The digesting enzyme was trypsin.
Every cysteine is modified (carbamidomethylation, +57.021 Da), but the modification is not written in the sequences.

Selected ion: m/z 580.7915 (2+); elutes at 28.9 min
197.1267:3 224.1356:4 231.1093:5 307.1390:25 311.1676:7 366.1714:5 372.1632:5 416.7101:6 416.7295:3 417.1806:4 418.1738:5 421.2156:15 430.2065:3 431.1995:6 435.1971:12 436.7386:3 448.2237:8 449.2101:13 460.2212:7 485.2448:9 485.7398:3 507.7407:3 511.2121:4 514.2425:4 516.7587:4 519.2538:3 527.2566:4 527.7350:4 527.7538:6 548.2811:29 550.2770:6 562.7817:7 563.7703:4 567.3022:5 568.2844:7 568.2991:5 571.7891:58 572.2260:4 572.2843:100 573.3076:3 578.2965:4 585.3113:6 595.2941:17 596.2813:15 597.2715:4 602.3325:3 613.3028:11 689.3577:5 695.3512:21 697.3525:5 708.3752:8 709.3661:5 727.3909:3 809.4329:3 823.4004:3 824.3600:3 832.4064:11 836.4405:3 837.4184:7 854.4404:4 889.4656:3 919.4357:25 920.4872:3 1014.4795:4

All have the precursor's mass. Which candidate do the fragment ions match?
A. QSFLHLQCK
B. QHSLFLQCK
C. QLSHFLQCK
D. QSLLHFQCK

C, that is, QLSHFLQCK.

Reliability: near certain, 99%
Fragment ions: 307.1390 y2 | 435.1971 y3 | 548.2811 y4 | 695.3512 y5 | 832.4064 y6 | 416.7101 y6++ | 919.4357 y7 | 460.2212 y7++ | 516.7587 y8++ | 613.3028 b5 | 854.4404 b7 | 1014.4795 b8 | 507.7407 b8++ | 418.1738 y3-NH3 | 224.1356 b2-H2O | 311.1676 b3-H2O | 448.2237 b4-H2O | 449.2101 b4-NH3 | 595.2941 b5-H2O | 596.2813 b5-NH3 | 708.3752 b6-H2O | 709.3661 b6-NH3 | 836.4405 b7-H2O | 837.4184 b7-NH3 | 585.3113 a5 | 571.7891 precursor-H2O++ | 572.2843 precursor-NH3++ | 372.1632 internal SHF | 485.2448 internal LSHF